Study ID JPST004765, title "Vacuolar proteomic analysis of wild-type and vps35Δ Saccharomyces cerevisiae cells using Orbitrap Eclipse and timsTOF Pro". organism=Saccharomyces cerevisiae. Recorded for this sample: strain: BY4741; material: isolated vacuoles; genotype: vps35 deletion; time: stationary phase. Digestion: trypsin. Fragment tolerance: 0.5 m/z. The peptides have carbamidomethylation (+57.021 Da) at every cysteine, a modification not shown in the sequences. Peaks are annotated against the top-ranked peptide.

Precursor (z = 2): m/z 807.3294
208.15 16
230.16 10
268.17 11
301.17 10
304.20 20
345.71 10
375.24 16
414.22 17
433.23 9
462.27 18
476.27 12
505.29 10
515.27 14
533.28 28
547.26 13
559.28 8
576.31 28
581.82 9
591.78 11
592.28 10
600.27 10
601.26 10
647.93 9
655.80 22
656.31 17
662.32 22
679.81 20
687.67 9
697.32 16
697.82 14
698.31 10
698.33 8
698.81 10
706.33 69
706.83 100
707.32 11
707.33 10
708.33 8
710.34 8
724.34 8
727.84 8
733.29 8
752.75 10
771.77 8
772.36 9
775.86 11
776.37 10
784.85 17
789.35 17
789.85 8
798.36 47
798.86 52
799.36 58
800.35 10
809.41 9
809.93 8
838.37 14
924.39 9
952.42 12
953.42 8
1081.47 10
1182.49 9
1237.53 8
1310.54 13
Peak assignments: y3 +AER (375.24); y4 +S (462.27); y5 +N (576.31); y7 +DM(+15.99) (838.37); y8 +N (952.42); y9 +E (1081.47); y10 +T (1182.49); y10++ (591.78); y11++ +Q (655.80); y13++ +MT (771.77); b5 (533.28); b6 +E (662.32); b7 +N (776.37); y5-NH3 (559.28); b4-H2O (414.22); b5-H2O (515.27); a5 (505.29); y2 or b3 (304.20); y12++ or y6-NH3 (706.33); y11 or b12 (1310.54); prec-H2O++ (798.36); y8 13C (953.42)
Sequence: AMTQTENDM(+15.99)NSAER - 99%
Modified residues: oxidation on M9 | Formula: C60H100N20O28S2 | Theoretical neutral mass: 1612.6457 Da | Mass error: -0.9 ppm | Share of listed intensity explained: 40% | Cleavages seen: 9 of 13 | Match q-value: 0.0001 | Precursor neutral mass: 1612.644 Da | Residues whose order the peaks leave open: M2-T3, D8-M9, A12-R14